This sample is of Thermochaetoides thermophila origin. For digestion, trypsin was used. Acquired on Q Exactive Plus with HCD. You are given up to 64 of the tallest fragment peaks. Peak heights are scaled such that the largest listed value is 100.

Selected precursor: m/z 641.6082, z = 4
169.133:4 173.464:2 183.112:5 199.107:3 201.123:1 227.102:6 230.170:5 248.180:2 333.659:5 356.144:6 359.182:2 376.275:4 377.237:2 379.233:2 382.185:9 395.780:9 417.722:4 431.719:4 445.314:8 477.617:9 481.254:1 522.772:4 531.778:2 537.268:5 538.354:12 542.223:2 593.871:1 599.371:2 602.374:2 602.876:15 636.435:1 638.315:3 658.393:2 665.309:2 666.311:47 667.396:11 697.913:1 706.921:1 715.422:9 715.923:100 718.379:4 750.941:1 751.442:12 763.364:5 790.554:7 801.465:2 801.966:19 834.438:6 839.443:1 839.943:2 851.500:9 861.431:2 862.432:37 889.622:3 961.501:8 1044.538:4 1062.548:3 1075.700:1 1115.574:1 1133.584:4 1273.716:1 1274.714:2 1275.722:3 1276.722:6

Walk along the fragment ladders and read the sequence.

The precursor ion (m/z 641.6082, charge 4+) has a neutral mass of 2562.404 Da.

y ions: C-terminus first, starting mass water plus a proton (19.018):
y1 376.275: +357.257 = K(+229.16)
y3 790.554: +414.279 = perhaps G + K(+229.16) (order unknown)
y4 889.622: +99.068 = V
y5 1075.700: +186.078 = W
Intact peptide (MH+) less the final y ion: 1487.71 = residues left unassigned

With a proton (1.007) as the starting point, the b ladder from the N-terminus reads:
b1 377.237: +376.230 = F with the terminal +229.16
b2 537.268: +160.031 = C(+57.02)
b3 666.311: +129.043 = E
b4 763.364: +97.053 = P
b5 862.432: +99.068 = V
b6 961.501: +99.069 = V
b7 1062.548: +101.047 = T
b8 1133.584: +71.036 = A

Across the two ladders, b 1133.584 to the complement of y 1075.700: 355.13 = residues left unassigned

Together the steps give (tmt)-FC(cam)EPVVTA(355.13 Da)WV(414.279 Da)K(tmt), with each open stretch written as its mass.

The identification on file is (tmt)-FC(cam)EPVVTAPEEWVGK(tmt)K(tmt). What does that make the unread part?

PEE accounts for the 355.13 gap (calc. 355.138).
GK(tmt) accounts for the 414.279 gap (calc. 414.279).
Total: 2562.412 Da calculated, 2562.404 Da from the precursor.

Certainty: 0.99
What each peak is:
  183.11 internal VT-H2O
  199.11 internal EP-CO
  201.12 internal VT
  227.10 internal EP
  230.17 intact tag
  356.14 internal PEE
  376.28 y1
  377.24 b1
  395.78 y3^2+
  445.31 y4^2+
  477.62 y8^3+
  537.27 b2
  538.35 y5^2+
  542.22 internal PEEW
  593.87 y6-H2O^2+
  602.88 y6^2+
  638.32 a3
  658.39 y7-H2O^2+
  666.31 b3
  667.40 y7^2+
  706.92 y8-H2O^2+
  715.92 y8^2+
  751.44 y9^2+
  763.36 b4
  790.55 y3
  801.97 y10^2+
  834.44 a5
  851.50 y11^2+
  862.43 b5
  889.62 y4
  961.50 b6
  1044.54 b7-H2O
  1062.55 b7
  1075.70 y5
  1115.57 b8-H2O
  1133.58 b8